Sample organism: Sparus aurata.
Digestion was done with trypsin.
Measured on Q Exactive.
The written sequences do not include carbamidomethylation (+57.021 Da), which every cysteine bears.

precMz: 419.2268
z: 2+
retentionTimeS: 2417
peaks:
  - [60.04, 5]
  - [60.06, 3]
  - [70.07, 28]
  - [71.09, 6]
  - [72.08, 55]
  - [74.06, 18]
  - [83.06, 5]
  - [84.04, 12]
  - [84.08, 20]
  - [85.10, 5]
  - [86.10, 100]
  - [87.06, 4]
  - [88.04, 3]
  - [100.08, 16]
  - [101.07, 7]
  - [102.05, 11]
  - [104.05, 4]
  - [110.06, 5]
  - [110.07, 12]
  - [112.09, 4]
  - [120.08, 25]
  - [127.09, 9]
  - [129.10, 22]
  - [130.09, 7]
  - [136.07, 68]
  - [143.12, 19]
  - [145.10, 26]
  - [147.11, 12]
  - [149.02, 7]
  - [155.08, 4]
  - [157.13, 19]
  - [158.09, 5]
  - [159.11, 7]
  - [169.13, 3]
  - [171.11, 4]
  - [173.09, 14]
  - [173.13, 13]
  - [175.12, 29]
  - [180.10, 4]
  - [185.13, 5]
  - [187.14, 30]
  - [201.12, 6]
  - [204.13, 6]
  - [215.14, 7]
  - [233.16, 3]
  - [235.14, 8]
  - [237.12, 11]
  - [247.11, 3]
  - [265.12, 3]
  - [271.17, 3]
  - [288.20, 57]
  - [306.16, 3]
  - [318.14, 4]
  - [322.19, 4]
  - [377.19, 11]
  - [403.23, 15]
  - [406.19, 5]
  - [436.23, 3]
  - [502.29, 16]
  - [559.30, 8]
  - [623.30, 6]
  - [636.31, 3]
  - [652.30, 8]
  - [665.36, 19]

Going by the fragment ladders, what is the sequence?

With a charge of 2+, the precursor at m/z 419.2268 amounts to 836.439 Da as a neutral molecule.

y series from the C-terminal end, starting value H2O + H+ (19.018):
y1 175.12: +156.10 = R
y2 288.20: +113.08 = L/I
y3 403.23: +115.03 = D
y4 502.29: +99.06 = V
y5 665.36: +163.07 = Y
Taking the last y ion from MH+ leaves 172.09 = a gap that may be A + T (this step gives no order)

Partial sequence: {172.09}YVDLR. Read L as L or I.

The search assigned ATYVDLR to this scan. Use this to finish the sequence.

Gap 172.09 -> AT (172.085)
The whole peptide comes to 836.439 Da, against 836.439 measured.

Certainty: 99%
Peak annotations: [(175.12, "y1"), (288.20, "y2"), (403.23, "y3"), (502.29, "y4"), (665.36, "y5"), (173.09, "b2"), (158.09, "y1-NH3"), (271.17, "y2-NH3"), (155.08, "b2-H2O"), (318.14, "b3-H2O"), (145.10, "a2"), (237.12, "TY-CO internal"), (247.11, "TY-H2O internal"), (265.12, "TY internal"), (72.08, "imm V"), (74.06, "imm T"), (86.10, "imm L/I"), (88.04, "imm D"), (112.09, "imm R-NH3"), (136.07, "imm Y")]